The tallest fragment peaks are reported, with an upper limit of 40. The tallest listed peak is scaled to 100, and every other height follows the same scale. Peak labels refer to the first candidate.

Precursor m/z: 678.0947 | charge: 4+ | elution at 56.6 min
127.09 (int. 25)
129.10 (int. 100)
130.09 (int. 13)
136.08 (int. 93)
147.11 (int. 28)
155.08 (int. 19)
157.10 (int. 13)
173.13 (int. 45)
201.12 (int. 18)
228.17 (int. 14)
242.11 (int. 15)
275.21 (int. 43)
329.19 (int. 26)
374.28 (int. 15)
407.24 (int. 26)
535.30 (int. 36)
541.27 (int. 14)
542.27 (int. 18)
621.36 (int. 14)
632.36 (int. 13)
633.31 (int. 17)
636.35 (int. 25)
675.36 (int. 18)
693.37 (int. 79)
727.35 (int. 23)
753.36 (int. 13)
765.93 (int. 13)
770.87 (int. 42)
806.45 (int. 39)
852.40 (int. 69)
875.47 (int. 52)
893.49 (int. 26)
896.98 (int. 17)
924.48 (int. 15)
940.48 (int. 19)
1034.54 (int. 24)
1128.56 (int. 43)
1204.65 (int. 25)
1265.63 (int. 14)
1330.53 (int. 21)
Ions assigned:
| m/z | ion |
|---|---|
| 147.11 | y1+ +K |
| 275.21 | y2+ +K |
| 374.28 | y3+ +V |
| 632.36 | y5+ +EE |
| 924.48 | y7+ +YE |
| 1128.56 | y9+ +GF |
| 633.31 | y10++ +H |
| 727.35 | y12++ +TS |
| 770.87 | y13++ +S |
| 852.40 | y14++ +Y |
| 157.10 | b1+ +(carb)-L |
| 407.24 | b3+ +LH |
| 535.30 | b4+ +Q |
| 636.35 | b5+ +T |
| 693.37 | b6+ +G |
| 806.45 | b7+ +L |
| 893.49 | b8+ +S |
| 130.09 | y1-NH3+ |
| 675.36 | b6-H2O+ |
| 875.47 | b8-H2O+ |
| 129.10 | a1+ |
| 173.13 | int LS-CO |
| 201.12 | int LS |
| 228.17 | int VK |
| 136.08 | imm. Y |
Candidate: (carb)-LLHQTGLSLYSTSHGFYEEEVKK, very high
Mods: carbamylation on the N-terminus
Molecular formula: C122H185N31O39
Calculated monoisotopic mass: 2708.3446 Da
Bonds covered: 17 of 22
From protein: Ethylmalonyl-CoA decarboxylase (ECHDC1, Q9NTX5)
Residues: 23-45
Measured neutral mass: 2708.350 Da
Residues whose order the peaks leave open: L2-H3, T12-S13, G15-F16, Y17-E18

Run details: Taxonomy: Homo sapiens. Proteolytic enzyme: trypsin. Frag. method: HCD.